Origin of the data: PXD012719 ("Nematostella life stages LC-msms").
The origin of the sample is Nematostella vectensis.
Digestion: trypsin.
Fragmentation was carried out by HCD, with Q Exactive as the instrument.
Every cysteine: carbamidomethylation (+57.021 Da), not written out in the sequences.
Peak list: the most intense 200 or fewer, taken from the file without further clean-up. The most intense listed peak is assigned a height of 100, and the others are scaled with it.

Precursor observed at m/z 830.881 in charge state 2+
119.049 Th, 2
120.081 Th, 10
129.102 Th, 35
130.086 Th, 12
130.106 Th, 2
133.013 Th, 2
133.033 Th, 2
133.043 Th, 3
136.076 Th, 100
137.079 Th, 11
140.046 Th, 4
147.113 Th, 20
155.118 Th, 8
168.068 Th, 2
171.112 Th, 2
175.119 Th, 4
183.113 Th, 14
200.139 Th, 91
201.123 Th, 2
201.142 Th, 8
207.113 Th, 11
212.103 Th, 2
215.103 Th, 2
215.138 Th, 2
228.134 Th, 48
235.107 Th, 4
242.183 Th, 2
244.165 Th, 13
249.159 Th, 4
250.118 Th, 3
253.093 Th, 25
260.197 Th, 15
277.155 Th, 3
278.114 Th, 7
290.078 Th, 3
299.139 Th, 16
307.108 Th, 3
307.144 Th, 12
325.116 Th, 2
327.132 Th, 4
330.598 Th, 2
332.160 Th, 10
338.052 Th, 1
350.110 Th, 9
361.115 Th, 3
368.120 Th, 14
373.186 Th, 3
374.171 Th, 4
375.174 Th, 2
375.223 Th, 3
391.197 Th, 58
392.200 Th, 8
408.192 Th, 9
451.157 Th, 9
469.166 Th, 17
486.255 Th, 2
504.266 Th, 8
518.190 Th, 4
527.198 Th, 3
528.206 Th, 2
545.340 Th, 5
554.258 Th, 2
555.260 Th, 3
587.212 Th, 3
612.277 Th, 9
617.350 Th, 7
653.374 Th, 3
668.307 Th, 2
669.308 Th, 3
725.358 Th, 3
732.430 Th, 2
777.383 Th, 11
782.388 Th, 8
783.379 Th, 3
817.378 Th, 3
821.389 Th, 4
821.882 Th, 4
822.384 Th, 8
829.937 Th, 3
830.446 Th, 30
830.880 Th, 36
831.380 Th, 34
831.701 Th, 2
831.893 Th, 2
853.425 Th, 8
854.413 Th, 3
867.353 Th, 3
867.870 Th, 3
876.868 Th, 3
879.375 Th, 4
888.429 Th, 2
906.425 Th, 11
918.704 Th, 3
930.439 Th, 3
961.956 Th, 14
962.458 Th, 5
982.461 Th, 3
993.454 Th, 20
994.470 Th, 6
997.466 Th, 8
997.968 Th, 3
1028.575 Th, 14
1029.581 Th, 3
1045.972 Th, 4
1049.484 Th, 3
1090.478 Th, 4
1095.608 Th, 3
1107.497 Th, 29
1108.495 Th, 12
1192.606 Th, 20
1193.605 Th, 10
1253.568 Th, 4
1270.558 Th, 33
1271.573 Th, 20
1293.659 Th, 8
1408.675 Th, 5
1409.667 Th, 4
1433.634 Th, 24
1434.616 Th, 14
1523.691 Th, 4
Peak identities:
147.113 → y1
307.144 → y2
408.192 → y3
555.260 → y4
612.277 → y5
725.358 → y6
782.388 → y7
853.425 → y8
982.461 → y9
1192.606 → y11
1293.659 → y12
1408.675 → y13
1523.691 → y14
253.093 → b2
368.120 → b3
469.166 → b4
879.375 → b8
1049.484 → b10
1253.568 → b12
129.102 → y1-H2O
130.086 → y1-NH3
350.110 → b3-H2O
451.157 → b4-H2O
822.384 → precursor-NH3++
830.880 → precursor++
120.081 → imm F
133.043 → imm C(cam)
130.106 → y1-H2O isotope
831.380 → precursor++ isotope
1193.605 → y11 isotope
1409.667 → y13 isotope
First choice: HDDTPLEAGLGFTCK (fairly confident, 90%)
Modified residues: only the fixed ones | Monoisotopic mass: 1659.7563 Da | Bond coverage: 13 of 14 | Order taken from the database: P5-L6
Likely also present: NLYYNSECIEDIK [z=2] - b2 228.134, y2 260.197, y3 375.223, b3 391.197, y4 504.266, b4 554.258, y5 617.350, b5 668.307, y6 777.383, y7 906.425, y8 993.454, y9 1107.497, y10 1270.558